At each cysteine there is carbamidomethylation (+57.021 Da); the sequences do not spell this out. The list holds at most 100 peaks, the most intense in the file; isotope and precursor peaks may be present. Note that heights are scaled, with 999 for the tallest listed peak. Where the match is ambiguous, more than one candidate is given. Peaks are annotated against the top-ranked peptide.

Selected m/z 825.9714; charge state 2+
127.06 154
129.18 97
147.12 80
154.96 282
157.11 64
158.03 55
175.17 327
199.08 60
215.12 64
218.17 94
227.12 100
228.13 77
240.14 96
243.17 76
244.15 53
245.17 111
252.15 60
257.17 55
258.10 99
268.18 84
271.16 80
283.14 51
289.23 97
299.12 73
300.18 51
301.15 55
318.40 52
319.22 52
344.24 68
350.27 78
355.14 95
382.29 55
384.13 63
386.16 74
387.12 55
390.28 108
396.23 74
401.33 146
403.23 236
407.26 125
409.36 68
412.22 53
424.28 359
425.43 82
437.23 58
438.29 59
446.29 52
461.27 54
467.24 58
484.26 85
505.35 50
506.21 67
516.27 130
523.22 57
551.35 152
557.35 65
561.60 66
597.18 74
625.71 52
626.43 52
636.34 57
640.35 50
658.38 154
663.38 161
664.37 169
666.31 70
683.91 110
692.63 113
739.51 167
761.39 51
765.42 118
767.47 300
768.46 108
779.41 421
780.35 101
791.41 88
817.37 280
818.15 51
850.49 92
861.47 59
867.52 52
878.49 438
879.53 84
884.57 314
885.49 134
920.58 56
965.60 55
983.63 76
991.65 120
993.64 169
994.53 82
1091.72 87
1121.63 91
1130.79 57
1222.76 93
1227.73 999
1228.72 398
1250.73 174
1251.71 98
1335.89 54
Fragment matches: y(1) at 175.17, y(3) at 401.33, y(5) at 658.38, y(7) at 884.57, y(8) at 983.63, y(9) at 1130.79, y(10) at 1227.73, y(11)++ at 692.63, b(3) at 268.18, b(4) at 424.28, b(7) at 767.47, b(9) at 993.64, b(10) at 1121.63, b(11) at 1250.73, y(1)-H2O at 157.11, y(2)-NH3 at 271.16, y(7)-NH3 at 867.52, b(4)-NH3 at 407.26, a(2) at 127.06, a(3) at 240.14, a(4) at 396.23, b(4) iso1 at 425.43, b(7) iso1 at 768.46, y(7) iso1 at 885.49, b(9) iso1 at 994.53, y(10) iso1 at 1228.72, b(11) iso1 at 1251.71
Putative IDs:
- GPLRPFVPEQELLR	0.99
Mods: none
Molecular formula: C76H123N21O20
Mass error: +1.8 ppm
Order not shown by the fragments: G1-L3, P8-E9

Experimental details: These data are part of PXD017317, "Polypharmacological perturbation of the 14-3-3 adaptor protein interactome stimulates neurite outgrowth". The sample was prepared from Rattus norvegicus. Experimental condition: material: cortical neuron lysate; time: 7 days in vitro; extract: GST-14-3-3 epsilon pull-down. Enzyme used for proteolysis: trypsin. Which instrument? Orbitrap Fusion. Fragments were measured at unit resolution, so match them within 0.5 m/z.